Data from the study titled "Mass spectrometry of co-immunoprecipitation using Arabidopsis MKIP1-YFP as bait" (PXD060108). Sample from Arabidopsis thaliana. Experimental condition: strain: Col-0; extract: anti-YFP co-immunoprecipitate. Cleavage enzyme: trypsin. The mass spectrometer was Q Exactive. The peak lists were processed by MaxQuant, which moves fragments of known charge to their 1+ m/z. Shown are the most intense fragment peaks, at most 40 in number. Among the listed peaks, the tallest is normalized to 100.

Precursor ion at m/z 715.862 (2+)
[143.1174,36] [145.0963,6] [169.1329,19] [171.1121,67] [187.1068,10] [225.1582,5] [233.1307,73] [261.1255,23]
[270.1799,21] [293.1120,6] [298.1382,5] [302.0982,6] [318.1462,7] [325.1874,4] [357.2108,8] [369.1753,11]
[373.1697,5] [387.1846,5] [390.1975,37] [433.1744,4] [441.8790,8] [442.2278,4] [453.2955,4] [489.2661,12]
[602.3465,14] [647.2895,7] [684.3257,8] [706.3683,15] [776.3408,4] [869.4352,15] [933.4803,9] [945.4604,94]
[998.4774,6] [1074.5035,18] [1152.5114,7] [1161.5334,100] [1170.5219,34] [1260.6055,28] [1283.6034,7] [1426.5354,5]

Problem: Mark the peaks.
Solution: y3 (390.1975); y4 (489.2661); y5 (602.3465); y9 (945.4604); y10 (1074.5035); y11 (1161.5334); y12 (1260.6055); b2 (171.1121); b3 (270.1799); b4 (357.2108); y3-NH3 (373.1697); a2 (143.1174); internal VS (187.1068); internal NDLV (442.2278)

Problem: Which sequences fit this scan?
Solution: AVVSEGGNDLVNEK [99%]